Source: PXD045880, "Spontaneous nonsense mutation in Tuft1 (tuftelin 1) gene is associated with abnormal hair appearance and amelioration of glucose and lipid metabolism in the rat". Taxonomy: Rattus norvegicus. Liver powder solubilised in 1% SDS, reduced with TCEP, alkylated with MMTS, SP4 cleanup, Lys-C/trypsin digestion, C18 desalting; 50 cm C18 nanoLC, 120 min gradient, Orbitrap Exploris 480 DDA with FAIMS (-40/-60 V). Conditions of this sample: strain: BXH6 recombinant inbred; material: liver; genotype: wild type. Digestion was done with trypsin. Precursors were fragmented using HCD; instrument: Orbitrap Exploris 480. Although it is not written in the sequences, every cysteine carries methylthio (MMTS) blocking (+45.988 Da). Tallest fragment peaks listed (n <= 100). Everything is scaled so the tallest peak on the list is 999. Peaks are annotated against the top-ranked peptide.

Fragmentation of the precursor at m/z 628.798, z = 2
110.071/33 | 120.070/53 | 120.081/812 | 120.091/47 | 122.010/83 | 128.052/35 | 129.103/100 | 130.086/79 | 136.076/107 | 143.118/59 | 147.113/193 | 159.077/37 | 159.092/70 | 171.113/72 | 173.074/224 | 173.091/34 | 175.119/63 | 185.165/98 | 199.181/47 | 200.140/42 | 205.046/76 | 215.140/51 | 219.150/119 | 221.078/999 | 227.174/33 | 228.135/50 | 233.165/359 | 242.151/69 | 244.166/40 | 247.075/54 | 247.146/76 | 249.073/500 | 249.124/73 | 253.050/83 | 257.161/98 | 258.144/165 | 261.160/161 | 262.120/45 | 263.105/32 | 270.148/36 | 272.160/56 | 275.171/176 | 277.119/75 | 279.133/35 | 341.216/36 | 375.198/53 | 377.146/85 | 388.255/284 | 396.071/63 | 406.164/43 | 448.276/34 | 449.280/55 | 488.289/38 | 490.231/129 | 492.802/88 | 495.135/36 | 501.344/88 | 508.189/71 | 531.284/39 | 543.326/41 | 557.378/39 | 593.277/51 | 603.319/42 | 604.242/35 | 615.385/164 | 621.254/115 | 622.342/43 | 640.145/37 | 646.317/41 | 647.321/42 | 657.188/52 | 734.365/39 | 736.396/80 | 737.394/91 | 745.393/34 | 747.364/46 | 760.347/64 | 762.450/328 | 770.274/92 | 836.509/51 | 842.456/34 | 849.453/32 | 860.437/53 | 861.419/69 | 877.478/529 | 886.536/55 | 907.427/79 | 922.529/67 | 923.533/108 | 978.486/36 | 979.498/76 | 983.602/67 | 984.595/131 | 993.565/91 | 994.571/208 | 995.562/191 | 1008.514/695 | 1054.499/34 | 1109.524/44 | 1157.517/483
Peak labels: imm F at 120.081; y1-H2O at 129.103; y1-NH3 at 130.086; y1 at 147.113; int. II-CO at 199.181; int. NI-CO at 200.140; a2 at 221.078; int. II at 227.174; int. NI at 228.135; int. IQ at 242.151; int. MD at 247.075; b2 at 249.073; y2-H2O at 257.161; y2-NH3 at 258.144; int. FN at 262.120; int. DF at 263.105; y2 at 275.171; int. NII at 341.216; int. DFN at 377.146; y3 at 388.255; int. CMD at 396.071; int. FNII at 488.289; int. DFNI at 490.231; b4 at 495.135; y4 at 501.344; int. MDFN at 508.189; y5 at 615.385; y6 at 762.450; y7 at 877.478; y8 at 1008.514; y9 at 1157.517
Possible identities:
- VCMDFNIIQK, almost certain, 99%
PTMs: only the fixed ones | Monoisotopic mass: 1255.5763 Da | Explained intensity: 57% | Bond coverage: 9 of 9 | From protein: Isoleucine--tRNA ligase, cytoplasmic (Iars1, F1LS86) | Location: 335-344 | Neutral mass: 1255.581 Da | Residues whose order the peaks leave open: none